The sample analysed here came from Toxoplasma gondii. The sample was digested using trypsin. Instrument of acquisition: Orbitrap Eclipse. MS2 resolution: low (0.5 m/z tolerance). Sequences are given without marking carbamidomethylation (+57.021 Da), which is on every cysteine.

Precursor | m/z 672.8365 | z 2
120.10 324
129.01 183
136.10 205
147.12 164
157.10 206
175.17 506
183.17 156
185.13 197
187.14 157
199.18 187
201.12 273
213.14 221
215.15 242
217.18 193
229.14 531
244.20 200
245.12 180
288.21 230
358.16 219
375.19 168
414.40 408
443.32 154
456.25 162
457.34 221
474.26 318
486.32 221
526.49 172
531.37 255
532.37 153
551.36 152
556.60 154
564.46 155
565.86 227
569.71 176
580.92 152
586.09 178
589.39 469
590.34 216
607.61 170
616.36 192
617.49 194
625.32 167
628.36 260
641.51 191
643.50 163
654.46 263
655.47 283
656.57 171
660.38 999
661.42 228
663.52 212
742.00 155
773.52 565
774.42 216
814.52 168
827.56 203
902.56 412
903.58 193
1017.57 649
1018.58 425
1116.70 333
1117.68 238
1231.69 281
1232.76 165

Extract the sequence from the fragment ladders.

A precursor at m/z 672.8365 with charge 2+ means a neutral mass of 1343.658 Da.

y series, C-terminal end first, starting from the mass of water plus a proton (19.018):
y1 175.17: +156.15 = R
y3 375.19: +200.02 = a gap (could be A + E, or L/I + S, or T + V, in either order)
y4 474.26: +99.07 = V
y5 589.39: +115.13 = D
y6 660.38: +70.99 = A
y7 773.52: +113.14 = L/I
y8 902.56: +129.04 = E
y9 1017.57: +115.01 = D
y10 1116.70: +99.13 = V
y11 1231.69: +114.99 = D
Whole peptide (MH+) minus the last y ion: 112.98 = L/I

b ions in order from the N-terminus, measured from a proton (1.007):
b2 229.14: +228.13 = a gap (could be D + L/I, or E + V, or M + P, or N + N, in either order)
b4 443.32: +214.18 = a gap (could be D + V, or L/I + T, in either order)

Reading, N- to C-terminus: LDVDELADV[200.02 Da]R (unresolved stretches are given as masses). L stands for leucine or isoleucine, which have the same mass.

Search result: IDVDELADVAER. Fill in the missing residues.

Gap 200.02 -> AE (200.080)
Its calculated mass is 1343.657 Da, and the precursor gives 1343.658.

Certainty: 99%
Matched peaks: 157.10: y1-H2O | 175.17: y1 | 201.12: a2 | 229.14: b2 | 375.19: y3 | 443.32: b4 | 457.34: y4-NH3 | 474.26: y4 | 589.39: y5 | 590.34: y5 13C | 616.36: y11 2+ | 660.38: y6 | 661.42: y6 13C | 773.52: y7 | 774.42: y7 13C | 902.56: y8 | 903.58: y8 13C | 1017.57: y9 | 1018.58: y9 13C | 1116.70: y10 | 1117.68: y10 13C | 1231.69: y11 | 1232.76: y11 13C